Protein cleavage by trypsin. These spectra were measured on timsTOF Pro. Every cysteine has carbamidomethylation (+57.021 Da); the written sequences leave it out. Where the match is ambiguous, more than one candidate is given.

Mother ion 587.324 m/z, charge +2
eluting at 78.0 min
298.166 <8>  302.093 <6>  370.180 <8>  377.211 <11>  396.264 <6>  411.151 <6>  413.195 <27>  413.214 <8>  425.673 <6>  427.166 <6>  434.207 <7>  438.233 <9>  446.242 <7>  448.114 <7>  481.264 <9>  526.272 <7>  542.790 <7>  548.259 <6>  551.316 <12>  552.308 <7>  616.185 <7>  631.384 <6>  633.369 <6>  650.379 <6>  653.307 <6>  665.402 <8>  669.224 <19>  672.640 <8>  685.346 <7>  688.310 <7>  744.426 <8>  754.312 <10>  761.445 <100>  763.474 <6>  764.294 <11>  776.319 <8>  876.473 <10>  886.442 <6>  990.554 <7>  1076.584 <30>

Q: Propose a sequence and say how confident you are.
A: {"PSLDPLLSGFK": "99%"}

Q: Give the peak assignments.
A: [(761.445, "y7"), (1076.584, "y10"), (413.195, "b4"), (551.316, "y5"), (876.473, "y8"), (438.233, "y4"), (744.426, "y7-NH3")]

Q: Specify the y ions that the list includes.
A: y4, y5, y7, y8 and y10.

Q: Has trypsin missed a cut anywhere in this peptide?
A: No, none.

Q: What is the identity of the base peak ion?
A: m/z 761.445, ion y7, the last 7 residues (PLLSGFK), charge 1+.